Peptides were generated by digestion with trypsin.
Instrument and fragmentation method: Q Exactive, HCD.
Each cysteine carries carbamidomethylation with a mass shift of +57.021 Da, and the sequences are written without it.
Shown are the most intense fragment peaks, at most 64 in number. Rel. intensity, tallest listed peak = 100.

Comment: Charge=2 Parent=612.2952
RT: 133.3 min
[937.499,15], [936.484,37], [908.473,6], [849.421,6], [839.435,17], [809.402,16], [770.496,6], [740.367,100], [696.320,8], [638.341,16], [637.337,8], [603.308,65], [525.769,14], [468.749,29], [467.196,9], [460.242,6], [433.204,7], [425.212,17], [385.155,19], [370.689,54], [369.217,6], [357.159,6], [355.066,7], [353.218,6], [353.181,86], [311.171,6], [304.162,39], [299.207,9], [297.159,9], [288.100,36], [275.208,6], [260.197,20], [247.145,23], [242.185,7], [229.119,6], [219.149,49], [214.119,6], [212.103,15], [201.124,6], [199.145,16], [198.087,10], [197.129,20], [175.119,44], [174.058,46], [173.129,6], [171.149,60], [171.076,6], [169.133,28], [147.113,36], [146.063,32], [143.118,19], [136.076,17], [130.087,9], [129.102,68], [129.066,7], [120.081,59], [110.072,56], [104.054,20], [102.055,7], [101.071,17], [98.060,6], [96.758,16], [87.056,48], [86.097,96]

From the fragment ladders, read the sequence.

A neutral mass of 1222.576 Da follows from the precursor at m/z 612.2952 with charge 2+.

The y series goes from the C-terminus, and its starting value is water plus a proton (19.018):
y1 175.119: +156.101 = R
y2 304.162: +129.043 = E
y3 433.204: +129.042 = E
y5 603.308: +170.104 = a gap consistent with A + V, or G + L/I
y6 740.367: +137.059 = H
y7 839.435: +99.068 = V
y8 936.484: +97.049 = P
End of the y ladder to MH+: 287.10 = residues left unassigned

Series: b; read from: N-terminus; start: a proton (1.007):
b1 174.058: +173.051 = M with the terminal +42.01
b2 288.100: +114.042 = N
b3 385.155: +97.055 = P

Together the steps give [Acetyl]-MNPVH<170.104>EER, with each open stretch written as its mass.

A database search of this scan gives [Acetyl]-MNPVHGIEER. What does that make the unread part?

Gap 170.104 -> GI (170.106)
Calculated mass 1222.576 Da; observed 1222.576 Da.

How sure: confident, 99%
Matched peaks: y1 (175.119), y2 (304.162), y3 (433.204), y5 (603.308), y6 (740.367), y6++ (370.689), y7 (839.435), y8 (936.484), y8++ (468.749), y9++ (525.769), b1 (174.058), b2 (288.100), b3 (385.155), b4-NH3 (467.196), a1 (146.063), a3 (357.159), int(PV-CO) (169.133), int(PV) (197.129), int(NP) (212.103), int(NPV) (311.171), immonium L/I (86.097), immonium N (87.056), immonium E (102.055), immonium M (104.054), immonium H (110.072)